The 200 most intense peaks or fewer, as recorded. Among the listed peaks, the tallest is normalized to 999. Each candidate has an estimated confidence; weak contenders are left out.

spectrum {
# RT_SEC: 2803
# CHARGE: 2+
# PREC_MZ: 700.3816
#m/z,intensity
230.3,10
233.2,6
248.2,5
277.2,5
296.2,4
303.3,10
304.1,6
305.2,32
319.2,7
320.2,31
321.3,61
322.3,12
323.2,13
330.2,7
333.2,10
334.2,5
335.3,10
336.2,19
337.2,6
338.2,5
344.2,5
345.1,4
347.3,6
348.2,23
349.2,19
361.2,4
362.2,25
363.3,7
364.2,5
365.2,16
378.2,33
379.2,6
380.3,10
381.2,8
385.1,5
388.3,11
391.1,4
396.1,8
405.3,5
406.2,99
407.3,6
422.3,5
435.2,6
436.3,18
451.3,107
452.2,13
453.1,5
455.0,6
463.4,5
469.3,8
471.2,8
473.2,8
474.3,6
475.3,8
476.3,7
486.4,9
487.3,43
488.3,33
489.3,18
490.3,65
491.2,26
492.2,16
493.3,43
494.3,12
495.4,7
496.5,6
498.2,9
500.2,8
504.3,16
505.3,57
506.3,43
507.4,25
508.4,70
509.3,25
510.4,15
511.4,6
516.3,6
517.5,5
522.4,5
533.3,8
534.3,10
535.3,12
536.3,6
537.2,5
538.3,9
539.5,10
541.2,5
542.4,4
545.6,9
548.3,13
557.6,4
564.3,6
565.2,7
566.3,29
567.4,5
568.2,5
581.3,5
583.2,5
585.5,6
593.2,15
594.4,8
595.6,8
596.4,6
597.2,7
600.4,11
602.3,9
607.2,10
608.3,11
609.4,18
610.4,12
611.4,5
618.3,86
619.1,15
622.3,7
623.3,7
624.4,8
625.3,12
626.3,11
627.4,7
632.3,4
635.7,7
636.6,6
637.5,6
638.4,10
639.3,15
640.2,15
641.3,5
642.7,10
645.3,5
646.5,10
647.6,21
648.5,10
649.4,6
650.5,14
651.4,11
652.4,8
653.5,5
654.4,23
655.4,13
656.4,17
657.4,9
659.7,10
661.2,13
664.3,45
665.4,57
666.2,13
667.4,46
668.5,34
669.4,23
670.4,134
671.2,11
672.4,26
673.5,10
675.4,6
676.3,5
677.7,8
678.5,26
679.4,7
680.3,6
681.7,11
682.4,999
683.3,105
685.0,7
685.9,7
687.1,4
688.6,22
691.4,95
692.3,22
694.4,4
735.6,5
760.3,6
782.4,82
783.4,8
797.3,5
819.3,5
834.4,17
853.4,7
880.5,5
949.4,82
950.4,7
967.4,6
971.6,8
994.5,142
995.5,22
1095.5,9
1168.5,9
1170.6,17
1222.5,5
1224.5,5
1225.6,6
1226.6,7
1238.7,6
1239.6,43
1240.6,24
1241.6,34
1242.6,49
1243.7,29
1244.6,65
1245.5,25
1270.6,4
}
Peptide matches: {"[+304.2071]-TPDSEDK[+304.2071]": "70%"}
Labelled peaks: a1 (378.2); b1 (406.2); b1 isotope (407.3); y1 (451.3); y1 isotope (452.2); y2 (566.3); y2 isotope (567.4); b3 (618.3); p-H2O 2+ (691.4); y4 (782.4); y4 isotope (783.4); b6 (949.4); b6 isotope (950.4); y6 (994.5); y6 isotope (995.5)

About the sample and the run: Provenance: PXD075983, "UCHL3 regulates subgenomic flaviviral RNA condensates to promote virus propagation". The sample was taken from Homo sapiens. Conditions of this sample: strain: HEK293; material: streptavidin pulldown of cell lysate; extract: biotinylated proteins (BASU proximity labelling, streptavidin enrichment); mixed conditions: ZIKV sfRNA-BoxB or control RNA motif, Zika virus or mock infection. Proteins were cut into peptides with trypsin. Precursors were fragmented using CID; instrument: Q Exactive HF. Fragment tolerance: 0.5 m/z.